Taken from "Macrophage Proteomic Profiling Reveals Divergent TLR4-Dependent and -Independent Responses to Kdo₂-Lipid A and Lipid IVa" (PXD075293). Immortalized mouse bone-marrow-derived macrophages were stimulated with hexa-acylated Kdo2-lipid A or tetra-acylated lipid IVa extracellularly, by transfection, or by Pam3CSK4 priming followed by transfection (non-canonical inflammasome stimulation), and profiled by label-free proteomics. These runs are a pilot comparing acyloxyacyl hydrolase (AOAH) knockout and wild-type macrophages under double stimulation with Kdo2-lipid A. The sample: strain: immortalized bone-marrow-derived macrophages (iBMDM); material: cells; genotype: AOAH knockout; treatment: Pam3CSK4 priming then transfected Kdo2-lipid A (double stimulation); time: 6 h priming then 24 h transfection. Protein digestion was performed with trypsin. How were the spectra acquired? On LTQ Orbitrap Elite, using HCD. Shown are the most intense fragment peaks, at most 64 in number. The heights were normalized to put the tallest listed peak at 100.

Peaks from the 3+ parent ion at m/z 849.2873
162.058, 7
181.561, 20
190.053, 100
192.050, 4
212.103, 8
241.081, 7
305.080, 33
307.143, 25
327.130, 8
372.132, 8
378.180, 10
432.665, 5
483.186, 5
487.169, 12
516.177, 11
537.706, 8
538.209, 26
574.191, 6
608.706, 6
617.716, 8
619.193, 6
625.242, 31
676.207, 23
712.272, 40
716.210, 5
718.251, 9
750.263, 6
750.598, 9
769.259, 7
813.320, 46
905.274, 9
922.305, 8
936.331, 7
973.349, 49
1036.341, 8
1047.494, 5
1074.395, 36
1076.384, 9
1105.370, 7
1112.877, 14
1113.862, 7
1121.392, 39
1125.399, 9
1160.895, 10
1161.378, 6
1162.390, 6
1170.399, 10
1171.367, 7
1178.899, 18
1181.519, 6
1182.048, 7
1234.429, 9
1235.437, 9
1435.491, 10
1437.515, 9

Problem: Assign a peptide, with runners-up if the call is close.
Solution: {"(ac)-M(ox)DPNC(cam)SC(cam)STGGSC(cam)TC(cam)TSSC(cam)AC(cam)K": "99%"}

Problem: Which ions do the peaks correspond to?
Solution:
ion	m/z
a1	162.058
b1	190.053
int. PN	212.103
b2-64	241.081
b2	305.080
y2	307.143
int. DPN	327.130
int. PNC(cam)	372.132
y3	378.180
b4	516.177
y9(2+)	537.706
y4	538.209
y10-18(2+)	608.706
y10(2+)	617.716
int. PNC(cam)SC(cam)	619.193
y5	625.242
b5	676.207
y6	712.272
y13(2+)	718.251
y7	813.320
y8	973.349
y9	1074.395
y20-17(2+)	1112.877
y20(2+)	1121.392
y21-17(2+)	1170.399
y21(2+)	1178.899
y10	1234.429
y10 13C	1235.437
y13	1435.491

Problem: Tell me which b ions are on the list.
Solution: b1, b2, b4 and b5.

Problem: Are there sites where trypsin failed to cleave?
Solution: No missed cleavages.